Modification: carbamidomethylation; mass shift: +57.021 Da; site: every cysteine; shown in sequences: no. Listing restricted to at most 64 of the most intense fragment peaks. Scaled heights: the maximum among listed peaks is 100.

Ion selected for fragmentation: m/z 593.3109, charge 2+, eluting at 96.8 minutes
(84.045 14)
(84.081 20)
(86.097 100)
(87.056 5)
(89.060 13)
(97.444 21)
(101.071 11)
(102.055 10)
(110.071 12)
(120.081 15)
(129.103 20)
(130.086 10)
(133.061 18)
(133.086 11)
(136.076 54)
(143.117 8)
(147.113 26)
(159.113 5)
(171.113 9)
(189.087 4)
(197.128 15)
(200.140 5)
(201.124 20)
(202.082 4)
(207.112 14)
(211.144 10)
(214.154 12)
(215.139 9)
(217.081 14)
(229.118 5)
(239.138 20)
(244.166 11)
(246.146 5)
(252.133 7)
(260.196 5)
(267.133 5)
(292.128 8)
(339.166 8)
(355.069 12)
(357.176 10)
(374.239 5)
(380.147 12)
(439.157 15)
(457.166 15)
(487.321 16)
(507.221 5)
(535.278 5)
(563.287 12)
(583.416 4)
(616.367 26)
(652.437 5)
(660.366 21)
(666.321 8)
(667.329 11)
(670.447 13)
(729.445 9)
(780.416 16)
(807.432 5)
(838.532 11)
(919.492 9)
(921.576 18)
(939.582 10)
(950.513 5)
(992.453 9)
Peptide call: (-17.03)-QGSNSIEINIK
Certainty: confident, 99%
Modifications: cyclisation to pyroglutamate on the N-terminus; Elemental formula: C50H84N14O19; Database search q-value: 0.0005; Precursor neutral mass: 1184.607 Da; Residues the ladder does not order: Q1-S5
Peak assignments: 84.045 is a1, 84.081 is imm K-NH3, 86.097 is imm L/I, 87.056 is imm N, 101.071 is imm Q, 102.055 is imm E, 129.103 is y1-H2O, 130.086 is y1-NH3, 147.113 is y1, 260.196 is y2, 339.166 is internal-EIN-H2O, 357.176 is internal-EIN, 374.239 is y3, 439.157 is b5-H2O, 457.166 is b5, 487.321 is y4, 616.367 is y5, 729.445 is y6

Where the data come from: The sample under study is from Mus musculus. Sample conditions: material: whole brain lysate immunoprecipitate; treatment: control IgG IP; extract: gel plug in-gel tryptic digest. enzyme=trypsin. Peptides were fragmented with HCD and the spectra were recorded on Q Exactive Plus.